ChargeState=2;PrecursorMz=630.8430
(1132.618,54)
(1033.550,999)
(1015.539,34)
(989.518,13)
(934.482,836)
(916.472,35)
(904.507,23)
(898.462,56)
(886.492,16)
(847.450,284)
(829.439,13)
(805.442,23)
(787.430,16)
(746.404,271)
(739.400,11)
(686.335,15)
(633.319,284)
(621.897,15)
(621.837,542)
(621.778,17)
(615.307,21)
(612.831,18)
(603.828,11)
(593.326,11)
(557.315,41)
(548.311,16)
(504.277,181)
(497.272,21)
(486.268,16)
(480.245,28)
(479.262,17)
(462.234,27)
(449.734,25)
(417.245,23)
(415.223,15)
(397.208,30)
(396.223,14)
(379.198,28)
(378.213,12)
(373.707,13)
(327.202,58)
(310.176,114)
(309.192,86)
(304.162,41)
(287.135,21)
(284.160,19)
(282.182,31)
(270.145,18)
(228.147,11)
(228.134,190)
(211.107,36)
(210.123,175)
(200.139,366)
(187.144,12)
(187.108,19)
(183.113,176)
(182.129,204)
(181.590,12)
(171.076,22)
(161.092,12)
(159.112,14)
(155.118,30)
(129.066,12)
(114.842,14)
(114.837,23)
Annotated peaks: internal VS-28 (159.112) | internal VS (187.108) | a2 (200.139) | b2-18 (210.123) | b2-17 (211.107) | b2 (228.134) | y2-17 (287.135) | y2 (304.162) | b3-18 (309.192) | b3-17 (310.176) | b3 (327.202) | y6^2 (373.707) | b4-18 (396.223) | b4-17 (397.208) | y7-18^2 (415.223) | y3 (417.245) | y4-18 (486.268) | b5-18 (497.272) | y4 (504.277) | b10-18^2 (548.311) | b10^2 (557.315) | y5-18 (615.307) | precursor-18^2 (621.837) | y5 (633.319) | b7-18 (739.400) | y6 (746.404) | y7-18 (829.439) | y7 (847.450) | y8-18 (916.472) | y8 (934.482) | y9-18 (1015.539) | y9 (1033.550) | y10 (1132.618)
Putative peptide: QVVSTLESIRE [secure]
Molecular formula: C53H93N15O20; Theoretical neutral mass: 1259.6721 Da; Precursor mass error: -0.5 ppm; Explained intensity: 83%; Cleavages seen: 10 of 10; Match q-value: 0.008; Protein match: UPF0147 protein NVIE_006610 (NVIE_006610, A0A060HMR4); Position in protein: 89-99; Neutral mass: 1259.671 Da; Order not shown by the fragments: none

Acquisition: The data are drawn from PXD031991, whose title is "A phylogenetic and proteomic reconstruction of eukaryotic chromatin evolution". Nuclei isolation, acid (HCl or H2SO4) histone extraction, TCA precipitation; propionic anhydride derivatization, trypsin digestion, phenyl isocyanate derivatization; EASY-nLC 1000, 50 cm C18, 90 min gradient, Orbitrap Fusion Lumos, positive DDA with CID and HCD. Recorded for this sample: organism: Acanthamoeba castellanii; extract: acid-extracted histones. The protease used was trypsin. Mass spectrometer: Orbitrap Fusion Lumos. Fragmentation method: HCD.